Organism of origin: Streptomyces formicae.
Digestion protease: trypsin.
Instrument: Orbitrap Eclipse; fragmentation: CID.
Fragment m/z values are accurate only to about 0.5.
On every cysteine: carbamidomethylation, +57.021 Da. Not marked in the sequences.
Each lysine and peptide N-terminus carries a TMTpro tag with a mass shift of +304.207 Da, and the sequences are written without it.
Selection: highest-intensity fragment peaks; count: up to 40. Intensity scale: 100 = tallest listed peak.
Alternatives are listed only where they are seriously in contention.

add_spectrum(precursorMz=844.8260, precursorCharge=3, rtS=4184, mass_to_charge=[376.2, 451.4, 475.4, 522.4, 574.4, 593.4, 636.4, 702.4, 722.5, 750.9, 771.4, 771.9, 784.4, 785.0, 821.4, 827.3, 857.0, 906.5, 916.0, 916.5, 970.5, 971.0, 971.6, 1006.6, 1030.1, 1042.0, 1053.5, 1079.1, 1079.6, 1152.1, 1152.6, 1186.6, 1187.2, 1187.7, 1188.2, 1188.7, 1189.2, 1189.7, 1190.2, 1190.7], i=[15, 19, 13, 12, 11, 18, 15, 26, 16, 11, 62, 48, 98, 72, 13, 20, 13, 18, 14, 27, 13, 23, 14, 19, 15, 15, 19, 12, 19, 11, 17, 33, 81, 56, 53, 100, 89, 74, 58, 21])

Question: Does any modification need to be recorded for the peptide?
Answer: No, there is none to report.

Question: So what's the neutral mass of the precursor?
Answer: That works out to 2531.456 Da: (m/z − 1.00728) × 3.

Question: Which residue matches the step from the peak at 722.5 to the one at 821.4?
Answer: The separation is 98.9, consistent with valine (V) at residue mass 99.1.

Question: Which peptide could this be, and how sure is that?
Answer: AVVQPGGSVRDELVVEAAK (99%)

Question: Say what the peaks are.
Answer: [(376.2, "b1"), (451.4, "y1"), (475.4, "b2"), (522.4, "y2"), (574.4, "b3"), (593.4, "y3"), (702.4, "b4"), (722.5, "y4"), (750.9, "b12^2"), (821.4, "y5"), (857.0, "b14^2"), (906.5, "b15^2"), (916.5, "y15^2"), (970.5, "b16^2"), (1006.6, "b17^2"), (1042.0, "b18^2"), (1079.1, "y18^2")]

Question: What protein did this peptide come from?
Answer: Bifunctional purine biosynthesis protein PurH (purH, A0A291QEP5), residues 486 to 504.

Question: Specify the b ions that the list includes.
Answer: b1, b2, b3, b4, b12, b14, b15, b16, b17 and b18.

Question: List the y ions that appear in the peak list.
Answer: y1, y2, y3, y4, y5, y15 and y18.

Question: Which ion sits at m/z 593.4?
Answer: m/z 593.4, ion y3, the last 3 residues (AAK), charge 1+.